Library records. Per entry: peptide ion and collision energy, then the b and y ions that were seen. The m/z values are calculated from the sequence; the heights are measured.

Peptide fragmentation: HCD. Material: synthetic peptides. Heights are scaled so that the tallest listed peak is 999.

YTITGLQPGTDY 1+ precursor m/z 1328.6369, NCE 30
182.0812 [30] [y1], 265.1183 [80] [b2], 398.1558 [40] [y3], 455.1772 [40] [y4], 479.2500 [80] [b4], 536.2715 [90] [b5], 552.2300 [999] [y5], 649.3555 [70] [b6],
680.2886 [70] [y6], 777.4141 [50] [b7]

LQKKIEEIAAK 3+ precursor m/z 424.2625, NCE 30
147.1128 [440] [y1], 218.1499 [305] [y2], 242.1499 [356] [b2], 289.1870 [406] [y3], 306.2156 [51] [b5^2+], 402.2711 [254] [y4], 435.2582 [51] [b7^2+], 451.2713 [220] [y8^2+],
491.8002 [68] [b8^2+], 515.3188 [999] [y9^2+], 527.3188 [68] [b9^2+], 531.3137 [271] [y5], 562.8373 [85] [b10^2+], 579.3481 [271] [y10^2+], 660.3563 [339] [y6], 773.4404 [356] [y7],
869.5091 [85] [b7], 901.5353 [271] [y8]

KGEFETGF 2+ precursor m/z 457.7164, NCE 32
166.0863 [999] [y1], 223.1077 [390] [y2], 315.1663 [100] [b3], 324.1554 [70] [y3], 462.2347 [170] [b4], 591.2773 [140] [b5], 692.3250 [140] [b6], 749.3464 [200] [b7]

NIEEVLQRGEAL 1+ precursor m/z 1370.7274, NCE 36
228.1343 [450] [b2], 357.1768 [480] [b3], 486.2195 [999] [b4], 545.3042 [210] [y5], 585.2878 [440] [b5], 786.4468 [150] [y7], 885.5153 [420] [y8], 982.5316 [220] [b8],
1014.5579 [380] [y9], 1168.5957 [290] [b10]

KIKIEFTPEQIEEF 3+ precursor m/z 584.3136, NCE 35
166.0863 [999] [y1], 242.1863 [40] [b2], 295.1288 [50] [y2], 370.2813 [20] [b3], 430.7657 [20] [b7^2+], 479.2920 [30] [b8^2+], 483.3653 [30] [b4], 543.8134 [110] [b9^2+],
607.8426 [230] [b10^2+], 612.4079 [20] [b5], 664.3846 [50] [b11^2+], 728.9059 [20] [b12^2+], 759.4763 [30] [b6], 860.5240 [120] [b7], 1086.6194 [40] [b9], 1214.6780 [40] [b10]

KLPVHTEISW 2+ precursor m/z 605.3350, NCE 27
205.0972 [533] [y1], 242.1863 [333] [b2], 292.1292 [999] [y2], 403.2320 [178] [b7^2+], 405.2133 [67] [y3], 438.3075 [89] [b4], 459.7740 [222] [b8^2+], 484.7455 [44] [y8^2+],
503.2900 [488] [b9^2+], 575.3664 [133] [b5], 635.3035 [44] [y5], 676.4141 [44] [b6], 772.3624 [178] [y6], 805.4567 [178] [b7], 871.4308 [44] [y7], 918.5407 [533] [b8],
968.4836 [843] [y8], 1005.5728 [333] [b9], 1081.5676 [111] [y9]

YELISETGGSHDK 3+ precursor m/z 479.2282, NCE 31
147.1128 [180] [y1], 262.1397 [80] [y2], 272.1297 [70] [y5^2+], 293.1132 [789] [b2], 300.6404 [80] [y6^2+], 351.1643 [140] [y7^2+], 399.1987 [140] [y3], 406.1973 [240] [b3],
415.6856 [20] [y8^2+], 459.2016 [200] [y9^2+], 486.2307 [80] [y4], 515.7437 [100] [y10^2+], 543.2521 [160] [y5], 572.2856 [90] [y11^2+], 600.2736 [569] [y6], 606.3134 [30] [b5],
636.8069 [20] [y12^2+], 701.3213 [549] [y7], 830.3639 [190] [y8], 917.3959 [999] [y9], 1030.4800 [110] [y10]

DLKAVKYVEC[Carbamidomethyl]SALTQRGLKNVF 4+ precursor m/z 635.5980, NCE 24
166.0863 [749] [y1], 229.1183 [250] [b2], 265.1547 [166] [y2], 428.2504 [83] [b4], 498.6013 [83] [y13^3+], 523.7977 [83] [b9^2+], 527.3188 [250] [b5], 603.8130 [83] [b10^2+],
628.9927 [250] [y16^3+], 667.3830 [333] [y12^2+], 678.3665 [250] [b18^3+], 682.8476 [166] [b12^2+], 704.7139 [250] [y18^3+], 721.0648 [250] [b19^3+], 728.3929 [999] [y19^3+], 747.3983 [583] [y13^2+],
759.0791 [83] [b20^3+], 771.0912 [749] [y20^3+], 792.1019 [166] [b21^3+], 811.9196 [500] [y14^2+], 861.4538 [166] [y15^2+], 942.9855 [83] [y16^2+], 1017.0460 [83] [b18^2+]

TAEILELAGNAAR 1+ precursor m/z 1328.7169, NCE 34
173.0921 [130] [b2], 175.1190 [889] [y1], 246.1561 [110] [y2], 302.1347 [569] [b3], 317.1932 [180] [y3], 415.2187 [629] [b4], 431.2361 [90] [y4], 488.2576 [190] [y5],
528.3028 [290] [b5], 559.2947 [190] [y6], 657.3454 [599] [b6], 672.3787 [999] [y7], 770.4294 [190] [b7], 801.4213 [120] [y8], 841.4666 [140] [b8], 898.4880 [40] [b9],
914.5054 [90] [y9], 1027.5895 [629] [y10], 1083.5681 [150] [b11], 1156.6321 [70] [y11], 1227.6692 [90] [y12]

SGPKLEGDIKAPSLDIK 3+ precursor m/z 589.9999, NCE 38
145.0608 [50] [b2], 147.1128 [789] [y1], 242.1135 [90] [b3], 260.1969 [999] [y2], 336.7000 [130] [y6^2+], 370.2085 [210] [b4], 372.2185 [10] [y7^2+], 375.2238 [180] [y3],
392.6954 [20] [b8^2+], 436.2660 [70] [y8^2+], 483.2926 [310] [b5], 488.3079 [90] [y4], 492.8080 [30] [y9^2+], 548.8035 [140] [b11^2+], 575.3399 [140] [y5], 597.3299 [80] [b12^2+],
612.3351 [270] [b6], 640.8459 [20] [b13^2+], 643.3535 [10] [y12^2+], 669.3566 [70] [b7], 672.3926 [709] [y6], 699.8956 [20] [y13^2+], 743.4298 [470] [y7], 754.9014 [40] [b15^2+],
763.9431 [10] [y14^2+], 784.3835 [460] [b8], 871.5247 [90] [y8], 897.4677 [210] [b9], 1025.5626 [30] [b10], 1096.5997 [40] [b11]

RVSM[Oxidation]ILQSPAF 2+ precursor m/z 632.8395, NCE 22
166.0863 [210] [y1], 237.1234 [20] [y2], 334.1761 [999] [y3], 421.2082 [420] [y4], 422.7391 [30] [b7^2+], 466.2551 [160] [b8^2+], 490.2442 [40] [b4], 514.7815 [90] [b9^2+],
549.2667 [110] [y5], 550.3000 [280] [b10^2+], 603.3283 [130] [b5], 662.3508 [60] [y6], 716.4124 [170] [b6], 844.4709 [490] [b7], 931.5030 [779] [b8], 1099.5929 [100] [b10]